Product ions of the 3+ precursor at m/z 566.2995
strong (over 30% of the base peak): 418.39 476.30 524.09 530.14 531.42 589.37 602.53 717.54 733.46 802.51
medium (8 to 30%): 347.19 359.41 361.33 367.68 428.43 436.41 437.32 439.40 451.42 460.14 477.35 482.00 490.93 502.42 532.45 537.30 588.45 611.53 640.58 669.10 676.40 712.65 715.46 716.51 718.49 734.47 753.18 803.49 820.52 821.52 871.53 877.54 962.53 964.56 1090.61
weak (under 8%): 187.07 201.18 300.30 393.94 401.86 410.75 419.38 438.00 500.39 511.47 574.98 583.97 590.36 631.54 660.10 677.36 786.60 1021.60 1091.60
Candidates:
- [+304.2054]-LLGEC[+57.0215]SGSIDSVR | near certain, 99%
PTMs: an iTRAQ 8-plex tag on the N-terminus and carbamidomethylation on C5
Molecular formula: C63[13C]7H121N20[15N]O25S
Calculated monoisotopic mass: 1695.8768 Da
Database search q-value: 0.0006
Measured neutral mass: 1695.877 Da
Ion assignments:
ion	m/z
y3	361.33
y7 2+	367.68
y8-H2O 2+	401.86
y8 2+	410.75
b1	418.39
b1 13C	419.38
y4	476.30
y4 13C	477.35
y9 2+	490.93
b7-H2O 2+	502.42
b7 2+	511.47
b2	531.42
b2 13C	532.45
y11-H2O 2+	574.98
y11 2+	583.97
b3	588.45
y5	589.37
y5 13C	590.36
b9-H2O 2+	602.53
b9 2+	611.53
y12-H2O 2+	631.54
y12 2+	640.58
b10-H2O 2+	660.10
b10 2+	669.10
y6	676.40
y6 13C	677.36
b11 2+	712.65
y7-H2O	715.46
y7-H2O 13C	716.51
b4	717.54
b4 13C	718.49
y7	733.46
y7 13C	734.47
b12-H2O 2+	753.18
y8	820.52
y8 13C	821.52
b5	877.54
y9-H2O	962.53
b6	964.56
b7	1021.60
b8-H2O	1090.61
b8-H2O 13C	1091.60

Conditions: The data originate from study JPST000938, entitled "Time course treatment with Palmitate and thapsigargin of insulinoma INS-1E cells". Species sampled: Rattus rattus. The protease used was trypsin. Acquisition: CID on LTQ Orbitrap Velos. Fragment tolerance: 0.5 m/z.